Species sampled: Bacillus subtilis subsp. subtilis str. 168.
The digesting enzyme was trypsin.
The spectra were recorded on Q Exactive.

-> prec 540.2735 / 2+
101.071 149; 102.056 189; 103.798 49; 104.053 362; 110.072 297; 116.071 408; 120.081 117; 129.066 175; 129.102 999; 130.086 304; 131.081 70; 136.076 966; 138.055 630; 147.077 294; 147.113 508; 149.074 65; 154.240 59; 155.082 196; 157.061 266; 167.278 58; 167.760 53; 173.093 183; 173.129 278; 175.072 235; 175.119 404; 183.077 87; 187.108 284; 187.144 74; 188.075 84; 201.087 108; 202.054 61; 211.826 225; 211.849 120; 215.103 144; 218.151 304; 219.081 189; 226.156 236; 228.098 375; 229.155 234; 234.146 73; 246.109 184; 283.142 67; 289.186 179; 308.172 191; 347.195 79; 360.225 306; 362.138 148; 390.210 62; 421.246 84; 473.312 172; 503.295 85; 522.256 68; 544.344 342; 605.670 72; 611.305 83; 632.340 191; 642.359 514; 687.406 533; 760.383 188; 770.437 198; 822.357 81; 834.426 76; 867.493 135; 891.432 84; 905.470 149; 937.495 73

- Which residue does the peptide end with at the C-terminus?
  K = lysine.

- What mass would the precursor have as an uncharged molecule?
  1078.532 Da, where the mass equals 2 times (m/z − 1.00728).

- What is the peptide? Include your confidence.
  SSAM[Oxidation]E[Methyl]AIAAAK
Certainty: probable, 90%

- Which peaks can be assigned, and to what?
  104.053 → M immonium
129.102 → y(1)-18
130.086 → y(1)-17
147.077 → a(2)
147.113 → y(1)
157.061 → b(2)-18
175.072 → b(2)
218.151 → y(2)
228.098 → b(3)-18
246.109 → b(3)
289.186 → y(3)
360.225 → y(4)
362.138 → internal AM[Oxidation]E[Methyl]
473.312 → y(5)
544.344 → y(6)
687.406 → y(7)
834.426 → y(8)
905.470 → y(9)

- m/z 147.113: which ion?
  It is y(1) at m/z 147.113: the last residue (K), charge 1+.

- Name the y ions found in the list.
  y1, y2, y3, y4, y5, y6, y7, y8 and y9.